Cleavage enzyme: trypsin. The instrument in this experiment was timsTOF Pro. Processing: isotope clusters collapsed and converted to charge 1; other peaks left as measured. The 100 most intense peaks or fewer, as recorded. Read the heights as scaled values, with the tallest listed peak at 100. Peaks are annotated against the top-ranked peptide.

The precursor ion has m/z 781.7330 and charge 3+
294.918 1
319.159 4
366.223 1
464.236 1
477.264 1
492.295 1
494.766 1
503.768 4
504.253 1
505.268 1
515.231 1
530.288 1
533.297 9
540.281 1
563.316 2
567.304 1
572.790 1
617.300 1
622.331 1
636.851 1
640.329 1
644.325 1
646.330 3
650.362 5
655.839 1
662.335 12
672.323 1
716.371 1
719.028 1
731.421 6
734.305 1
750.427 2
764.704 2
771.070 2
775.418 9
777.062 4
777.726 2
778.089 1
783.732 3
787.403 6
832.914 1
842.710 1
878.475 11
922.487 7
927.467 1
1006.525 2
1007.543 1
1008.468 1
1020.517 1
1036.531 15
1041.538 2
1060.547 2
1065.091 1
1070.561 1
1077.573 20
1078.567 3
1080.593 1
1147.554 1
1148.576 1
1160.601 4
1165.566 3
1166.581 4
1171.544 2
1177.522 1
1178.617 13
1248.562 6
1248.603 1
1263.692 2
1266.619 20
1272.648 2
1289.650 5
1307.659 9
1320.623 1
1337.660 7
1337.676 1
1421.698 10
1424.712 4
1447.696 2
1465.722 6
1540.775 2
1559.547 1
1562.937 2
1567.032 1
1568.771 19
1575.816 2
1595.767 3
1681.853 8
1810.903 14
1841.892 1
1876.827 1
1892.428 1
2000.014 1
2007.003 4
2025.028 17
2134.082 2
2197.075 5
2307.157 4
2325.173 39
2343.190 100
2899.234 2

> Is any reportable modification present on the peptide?
Yes, hydroxyisobutyrylation on K18.

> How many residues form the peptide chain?
21 residues in total.

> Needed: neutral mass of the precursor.
Computed: 2342.177 Da. Method: (m/z − 1.00728) × 3.

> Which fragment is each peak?
y3 319.159, y4 533.297, y5 662.335, y6 775.418, y7 922.487, y8 1036.531, y9 1165.566, y10 1266.619, y11 1337.660, y12 1465.722, b5 492.295, b7 650.362, b9 878.475, b10 1006.525, b10 2+ 503.768, b11 1077.573, b12 1178.617, b13 1307.659, b14 1421.698, b15 1568.771, b16 1681.853, b17 1810.903, b18 2025.028, b19 2+ 1041.538, b20 2197.075, y5-H2O 644.325, y9-H2O 1147.554, y10-H2O 1248.603, y11-NH3 1320.623, y12-H2O 1447.696, b8-H2O 731.421, b10-H2O 2+ 494.766, b11-NH3 1060.547, b11-H2O 2+ 530.288, b12-H2O 1160.601, b13-H2O 1289.650, b16-NH3 2+ 832.914, b18-H2O 2007.003, a15 1540.775, precursor 2343.190, b11 13C 1078.567

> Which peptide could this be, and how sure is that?
1. AHVLAASVEQATENFLEK[+86.0368]GDK	0.90

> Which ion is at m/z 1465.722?
m/z 1465.722, ion y12, the last 12 residues (QATENFLEKGDK), charge 1+.

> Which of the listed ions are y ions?
y3, y4, y5, y6, y7, y8, y9, y10, y11 and y12.

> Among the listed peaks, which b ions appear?
b5, b7, b9, b10, b11, b12, b13, b14, b15, b16, b17, b18, b19 and b20.

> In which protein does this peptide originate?
Catenin alpha-1 (Ctnna1, P26231), residues 58 to 78.